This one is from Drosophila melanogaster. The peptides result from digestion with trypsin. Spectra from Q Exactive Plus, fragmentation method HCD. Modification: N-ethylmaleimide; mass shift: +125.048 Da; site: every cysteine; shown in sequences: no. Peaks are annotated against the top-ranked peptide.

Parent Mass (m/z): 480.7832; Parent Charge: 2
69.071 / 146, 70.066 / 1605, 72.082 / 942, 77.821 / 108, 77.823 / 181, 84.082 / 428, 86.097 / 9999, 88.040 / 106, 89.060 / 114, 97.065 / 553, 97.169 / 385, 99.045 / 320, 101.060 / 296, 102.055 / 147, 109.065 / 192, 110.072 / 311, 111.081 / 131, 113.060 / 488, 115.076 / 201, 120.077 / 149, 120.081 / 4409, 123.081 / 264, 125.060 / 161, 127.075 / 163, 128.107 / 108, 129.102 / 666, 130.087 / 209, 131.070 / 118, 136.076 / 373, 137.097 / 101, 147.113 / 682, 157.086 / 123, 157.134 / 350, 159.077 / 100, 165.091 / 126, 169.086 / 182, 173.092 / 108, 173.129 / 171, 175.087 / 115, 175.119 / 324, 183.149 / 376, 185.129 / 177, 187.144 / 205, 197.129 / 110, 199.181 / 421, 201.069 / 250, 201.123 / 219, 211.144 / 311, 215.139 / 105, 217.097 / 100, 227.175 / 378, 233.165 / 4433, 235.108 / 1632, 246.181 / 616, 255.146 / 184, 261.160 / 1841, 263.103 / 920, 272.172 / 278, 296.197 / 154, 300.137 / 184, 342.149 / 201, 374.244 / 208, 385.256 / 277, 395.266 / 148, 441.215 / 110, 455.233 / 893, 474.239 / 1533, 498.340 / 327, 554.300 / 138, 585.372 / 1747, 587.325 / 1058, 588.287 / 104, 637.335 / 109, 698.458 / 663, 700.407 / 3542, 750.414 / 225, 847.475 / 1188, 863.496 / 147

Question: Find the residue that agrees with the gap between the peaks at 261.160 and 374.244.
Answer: The interval measures 113.084 and matches leucine or isoleucine (L/I), residue mass 113.084.

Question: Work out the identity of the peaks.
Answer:
* 147.113 = y1 +K
* 246.181 = y2 +V
* 474.239 = y3 +C
* 587.325 = y4 +I
* 700.407 = y5 +L
* 847.475 = y6 +F
* 261.160 = b2 +LF
* 374.244 = b3 +L
* 129.102 = y1-H2O
* 130.087 = y1-NH3
* 233.165 = a2
* 199.181 = LI-CO internal
* 227.175 = LI internal
* 342.149 = IC internal
* 441.215 = ICV internal
* 455.233 = LIC internal
* 554.300 = LICV internal
* 72.082 = imm. V
* 84.082 = imm. K-NH3
* 86.097 = imm. L/I
* 120.081 = imm. F

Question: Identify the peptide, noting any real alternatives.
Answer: LFLICVK
Confidence in the match: confident

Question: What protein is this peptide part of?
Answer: Protein purity of essence (poe, Q9VLT5), residues 4638 to 4644.

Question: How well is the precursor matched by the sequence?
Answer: Calc. m/z 480.7830, error +0.5 ppm.

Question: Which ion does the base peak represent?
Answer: m/z 86.097 is identified as imm. L/I, representing the immonium ion of leucine or isoleucine.